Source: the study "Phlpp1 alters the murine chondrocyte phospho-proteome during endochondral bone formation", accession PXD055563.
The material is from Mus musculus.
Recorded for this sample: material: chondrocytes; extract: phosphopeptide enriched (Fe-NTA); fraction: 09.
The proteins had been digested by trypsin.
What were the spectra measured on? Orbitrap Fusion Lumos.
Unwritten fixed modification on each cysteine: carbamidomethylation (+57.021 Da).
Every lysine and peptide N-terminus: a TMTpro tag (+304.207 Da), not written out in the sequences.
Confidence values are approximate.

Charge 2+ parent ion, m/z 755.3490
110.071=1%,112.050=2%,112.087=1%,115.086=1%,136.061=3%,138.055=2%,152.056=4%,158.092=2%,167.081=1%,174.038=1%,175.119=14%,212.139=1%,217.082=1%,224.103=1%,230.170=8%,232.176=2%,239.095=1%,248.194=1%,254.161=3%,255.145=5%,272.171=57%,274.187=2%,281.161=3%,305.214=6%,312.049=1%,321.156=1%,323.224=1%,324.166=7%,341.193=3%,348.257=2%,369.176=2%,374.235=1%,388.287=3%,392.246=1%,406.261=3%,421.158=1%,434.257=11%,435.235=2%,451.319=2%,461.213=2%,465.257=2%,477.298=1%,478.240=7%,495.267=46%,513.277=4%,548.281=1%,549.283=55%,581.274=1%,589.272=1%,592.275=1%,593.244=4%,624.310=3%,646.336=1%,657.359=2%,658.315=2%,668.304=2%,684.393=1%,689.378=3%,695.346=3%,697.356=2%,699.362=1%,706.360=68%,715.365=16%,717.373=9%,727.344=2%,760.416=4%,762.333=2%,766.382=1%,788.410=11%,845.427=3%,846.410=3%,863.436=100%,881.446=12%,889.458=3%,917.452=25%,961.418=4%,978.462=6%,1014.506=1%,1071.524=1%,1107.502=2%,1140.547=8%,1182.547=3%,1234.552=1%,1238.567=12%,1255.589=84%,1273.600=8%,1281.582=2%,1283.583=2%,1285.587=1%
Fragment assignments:
ion	m/z
y1	175.12
y2	272.17
y5	593.24
y9	961.42
b1	434.26
b2	549.28
b3	646.34
b4	717.37
b5	788.41
b6	917.45
b7	1014.51
b8	1071.52
y1-17	158.09
y2-18	254.16
y2-17	255.15
y3-98	341.19
y3-18	421.16
y5-98	495.27
y6-98	624.31
y7-98	695.35
y8-98	766.38
y9-98	863.44
y10-98	978.46
b4-18	699.36
b9-98	1140.55
a1	406.26
a4	689.38
a5	760.42
a6	889.46
precursor-98(2+)	706.36
PAAE internal	369.18
R-17 immonium	112.09
tag ion	305.21
Sequence: EDPAAEPGS(+79.97)PR
Certainty: confident, 99%
PTMs: phosphorylation on S9 | Calculated monoisotopic mass: 1508.6833 Da | Bonds covered: 10 of 10 | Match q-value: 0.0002 | Source protein: ubiquitinyl hydrolase 1 (Usp35, M0QWN7) | Organism: Mus musculus